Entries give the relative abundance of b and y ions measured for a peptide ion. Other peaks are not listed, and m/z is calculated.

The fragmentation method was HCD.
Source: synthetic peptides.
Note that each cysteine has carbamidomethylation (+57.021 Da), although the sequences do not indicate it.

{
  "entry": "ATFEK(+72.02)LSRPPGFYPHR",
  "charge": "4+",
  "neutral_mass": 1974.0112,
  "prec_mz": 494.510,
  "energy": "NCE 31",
  "mass": [156.593, 173.092, 175.119, 205.119, 312.178, 368.201, 376.202, 405.212, 409.231, 437.222, 442.907, 485.748, 509.612, 563.799, 572.294, 600.974, 607.315, 635.332, 663.857, 763.915, 776.384, 828.436, 970.489, 1005.536],
  "abundance": [2, 82, 68, 37, 8, 7, 16, 11, 55, 30, 17, 65, 14, 12, 27, 5, 61, 1, 79, 100, 15, 29, 14, 3],
  "label": ["y(2)^2+", "b(2)", "y(1)", "y(3)^2+", "y(2)", "b(9)^3+", "y(9)^3+", "y(10)^3+", "y(3)", "y(7)^2+", "y(11)^3+", "y(8)^2+", "y(12)^3+", "y(9)^2+", "y(4)", "b(15)^3+", "y(10)^2+", "y(15)^3+", "y(11)^2+", "y(12)^2+", "y(6)", "y(13)^2+", "y(8)", "b(8)"]
}

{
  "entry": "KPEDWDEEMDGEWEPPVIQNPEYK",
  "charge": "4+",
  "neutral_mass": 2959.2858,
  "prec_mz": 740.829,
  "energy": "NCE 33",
  "mass": [147.113, 226.155, 310.176, 355.198, 439.219, 446.232, 470.225, 536.271, 544.293, 592.819, 650.314, 656.304, 771.331, 778.373, 891.457, 900.373, 990.525, 1029.416, 1087.578, 1160.456, 1184.631, 1275.483, 1332.505, 1461.547],
  "abundance": [24, 5, 29, 7, 5, 4, 6, 33, 16, 100, 16, 8, 16, 22, 35, 18, 11, 29, 32, 7, 70, 8, 9, 13],
  "label": ["y(1)", "b(2)", "y(2)", "b(3)", "y(3)", "y(7)^2+", "b(4)", "y(4)", "y(9)^2+", "y(10)^2+", "y(5)", "b(5)", "b(6)", "y(6)", "y(7)", "b(7)", "y(8)", "b(8)", "y(9)", "b(9)", "y(10)", "b(10)", "b(11)", "b(12)"]
}

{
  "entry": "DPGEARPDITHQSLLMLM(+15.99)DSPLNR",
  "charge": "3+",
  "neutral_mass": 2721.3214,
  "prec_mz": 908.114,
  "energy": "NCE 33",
  "mass": [175.119, 499.299, 586.331, 595.283, 659.313, 701.358, 702.829, 723.342, 815.913, 838.369, 848.393, 881.433, 886.445, 951.453, 961.477, 1052.501, 1092.518, 1189.560, 1205.602, 1405.718, 1533.776],
  "abundance": [74, 43, 100, 20, 14, 41, 54, 18, 33, 20, 50, 14, 17, 14, 40, 36, 62, 21, 43, 34, 12],
  "label": ["y(1)", "y(4)", "y(5)", "b(11)^2+", "b(12)^2+", "y(6)", "b(13)^2+", "b(7)", "b(15)^2+", "b(8)", "y(7)", "b(16)^2+", "y(15)^2+", "b(9)", "y(8)", "b(10)", "y(9)", "b(11)", "y(10)", "y(12)", "y(13)"]
}

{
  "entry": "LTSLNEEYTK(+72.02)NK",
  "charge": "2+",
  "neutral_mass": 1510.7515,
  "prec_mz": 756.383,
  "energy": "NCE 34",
  "mass": [147.113, 215.139, 261.156, 302.171, 461.272, 562.320, 649.317, 658.341, 725.383, 854.425, 950.447, 983.468, 1097.511, 1210.595, 1297.627, 1398.675],
  "abundance": [38, 42, 36, 20, 44, 56, 5, 7, 58, 62, 5, 42, 100, 25, 58, 13],
  "label": ["y(1)", "b(2)", "y(2)", "b(3)", "y(3)", "y(4)", "y(10)^2+", "b(6)", "y(5)", "y(6)", "b(8)", "y(7)", "y(8)", "y(9)", "y(10)", "y(11)"]
}

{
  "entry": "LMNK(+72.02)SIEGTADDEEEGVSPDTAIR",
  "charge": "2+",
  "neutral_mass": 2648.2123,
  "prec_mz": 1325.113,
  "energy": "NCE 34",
  "mass": [175.119, 245.132, 288.203, 359.175, 359.240, 460.288, 559.291, 672.367, 759.400, 759.407, 915.489, 1044.532, 1173.575, 1302.617, 1417.644, 1532.671, 1603.708, 1704.756, 1761.777, 1890.820, 1890.827],
  "abundance": [37, 21, 11, 20, 14, 94, 23, 69, 100, 100, 60, 35, 16, 27, 32, 23, 23, 18, 32, 19, 19],
  "label": ["y(1)", "b(2)", "y(2)", "b(3)", "y(3)", "y(4)", "b(4)", "y(6)", "y(7)", "b(6)", "y(9)", "y(10)", "y(11)", "y(12)", "y(13)", "y(14)", "y(15)", "y(16)", "y(17)", "y(18)", "b(17)"]
}

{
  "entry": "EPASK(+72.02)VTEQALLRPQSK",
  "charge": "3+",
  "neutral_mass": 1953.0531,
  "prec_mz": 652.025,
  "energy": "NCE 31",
  "mass": [147.113, 227.103, 234.145, 298.140, 362.203, 364.724, 421.266, 456.785, 457.727, 459.256, 520.814, 585.336, 615.357, 635.859, 670.359, 684.356, 685.394, 728.441, 748.409, 785.452, 828.968, 841.525, 864.486, 904.481, 912.562, 1040.621, 1169.664, 1270.711, 1369.780],
  "abundance": [35, 11, 17, 4, 2, 2, 9, 1, 3, 32, 7, 7, 32, 100, 7, 1, 63, 26, 1, 11, 26, 8, 20, 2, 14, 27, 1, 3, 4],
  "label": ["y(1)", "b(2)", "y(2)", "b(3)", "y(3)", "y(6)^2+", "y(7)^2+", "y(8)^2+", "b(8)^2+", "y(4)", "y(9)^2+", "y(10)^2+", "y(5)", "y(11)^2+", "b(12)^2+", "b(6)", "y(12)^2+", "y(6)", "b(13)^2+", "y(13)^2+", "y(14)^2+", "y(7)", "y(15)^2+", "b(16)^2+", "y(8)", "y(9)", "y(10)", "y(11)", "y(12)"]
}

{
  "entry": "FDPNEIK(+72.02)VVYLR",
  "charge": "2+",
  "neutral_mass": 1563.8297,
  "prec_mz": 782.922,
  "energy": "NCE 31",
  "mass": [175.119, 263.103, 288.203, 360.155, 451.266, 474.198, 481.805, 550.335, 603.241, 603.348, 639.324, 649.403, 651.874, 716.325, 849.519, 916.441, 962.603, 1091.646, 1114.578, 1205.689, 1302.742, 1390.725, 1417.769],
  "abundance": [39, 14, 15, 2, 49, 3, 1, 45, 8, 5, 1, 65, 94, 7, 100, 6, 54, 44, 1, 39, 27, 1, 1],
  "label": ["y(1)", "b(2)", "y(2)", "b(3)", "y(3)", "b(4)", "y(7)^2+", "y(4)", "b(5)", "y(9)^2+", "b(10)^2+", "y(5)", "y(10)^2+", "b(6)", "y(6)", "b(7)", "y(7)", "y(8)", "b(9)", "y(9)", "y(10)", "b(11)", "y(11)"]
}

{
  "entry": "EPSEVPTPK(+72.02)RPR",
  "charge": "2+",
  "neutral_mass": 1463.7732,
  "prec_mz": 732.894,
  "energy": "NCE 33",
  "mass": [175.119, 227.103, 272.172, 314.135, 413.748, 428.273, 443.177, 462.275, 511.809, 542.246, 576.330, 619.846, 645.838, 668.373, 725.442, 740.346, 826.489, 923.542, 1022.611, 1151.653, 1193.616, 1238.685, 1290.669],
  "abundance": [4, 1, 7, 4, 1, 1, 8, 14, 29, 7, 2, 7, 1, 100, 6, 1, 2, 36, 3, 1, 5, 2, 2],
  "label": ["y(1)", "b(2)", "y(2)", "b(3)", "y(6)^2+", "y(3)", "b(4)", "y(7)^2+", "y(8)^2+", "b(5)", "y(9)^2+", "y(10)^2+", "b(11)^2+", "y(11)^2+", "y(5)", "b(7)", "y(6)", "y(7)", "y(8)", "y(9)", "b(10)", "y(10)", "b(11)"]
}

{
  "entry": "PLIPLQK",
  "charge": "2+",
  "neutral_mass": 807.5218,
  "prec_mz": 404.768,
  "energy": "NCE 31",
  "mass": [147.113, 211.144, 275.171, 299.700, 324.228, 388.255, 421.281, 485.308, 534.365, 598.392, 662.424, 711.476],
  "abundance": [39, 100, 16, 1, 14, 4, 5, 83, 6, 41, 1, 18],
  "label": ["y(1)", "b(2)", "y(2)", "y(5)^2+", "b(3)", "y(3)", "b(4)", "y(4)", "b(5)", "y(5)", "b(6)", "y(6)"]
}